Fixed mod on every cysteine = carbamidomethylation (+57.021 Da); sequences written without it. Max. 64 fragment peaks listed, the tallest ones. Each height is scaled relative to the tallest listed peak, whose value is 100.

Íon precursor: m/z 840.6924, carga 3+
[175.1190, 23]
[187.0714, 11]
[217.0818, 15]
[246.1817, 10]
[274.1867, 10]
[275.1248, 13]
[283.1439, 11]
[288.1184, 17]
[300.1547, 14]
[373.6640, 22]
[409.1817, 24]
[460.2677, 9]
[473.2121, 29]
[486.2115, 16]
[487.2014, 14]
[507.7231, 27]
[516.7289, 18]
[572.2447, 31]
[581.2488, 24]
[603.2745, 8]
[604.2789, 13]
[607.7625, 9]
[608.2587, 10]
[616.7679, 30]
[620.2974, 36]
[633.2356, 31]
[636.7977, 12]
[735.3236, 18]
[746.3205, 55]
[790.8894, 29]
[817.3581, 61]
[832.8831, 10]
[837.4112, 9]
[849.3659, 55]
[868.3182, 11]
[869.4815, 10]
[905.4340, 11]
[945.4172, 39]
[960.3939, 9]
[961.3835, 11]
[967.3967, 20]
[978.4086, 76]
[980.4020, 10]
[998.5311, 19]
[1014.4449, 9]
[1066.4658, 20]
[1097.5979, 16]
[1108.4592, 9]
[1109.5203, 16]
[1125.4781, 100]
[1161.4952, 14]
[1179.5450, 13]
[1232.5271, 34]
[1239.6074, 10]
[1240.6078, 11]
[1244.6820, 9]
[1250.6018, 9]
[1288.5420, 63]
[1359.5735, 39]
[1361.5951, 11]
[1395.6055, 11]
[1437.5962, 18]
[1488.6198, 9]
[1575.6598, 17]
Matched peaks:
  175.1190 y1
  217.0818 internal-SE
  274.1867 y2
  275.1248 b2
  288.1184 internal-SEA
  373.6640 b6²⁺
  409.1817 b7²⁺
  460.2677 y3
  473.2121 b8²⁺
  507.7231 b9-H2O²⁺
  516.7289 b9²⁺
  572.2447 b10-H2O²⁺
  581.2488 b10²⁺
  603.2745 y4-NH3
  607.7625 b11-H2O²⁺
  608.2587 b11-NH3²⁺
  616.7679 b11²⁺
  620.2974 y4
  633.2356 b5
  735.3236 y5
  746.3205 b6
  817.3581 b7
  849.3659 y6
  945.4172 b8
  960.3939 y7-H2O
  961.3835 y7-NH3
  978.4086 y7
  1014.4449 b9-H2O
  1108.4592 y8-NH3
  1125.4781 y8
  1161.4952 b10
  1232.5271 b11
  1288.5420 y9
  1359.5735 y10
  1488.6198 y11
  1575.6598 y12
Peptide matches:
1) HHDNELAQSEAYFENDCWVR - very strong, 99%
Share of listed intensity explained: 73%
Precursor neutral mass: 2519.055 Da

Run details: Sample organism: Homo sapiens. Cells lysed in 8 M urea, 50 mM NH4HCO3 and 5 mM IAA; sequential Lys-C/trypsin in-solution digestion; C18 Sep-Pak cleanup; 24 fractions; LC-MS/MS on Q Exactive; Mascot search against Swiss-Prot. MS2 fragmentation method: HCD.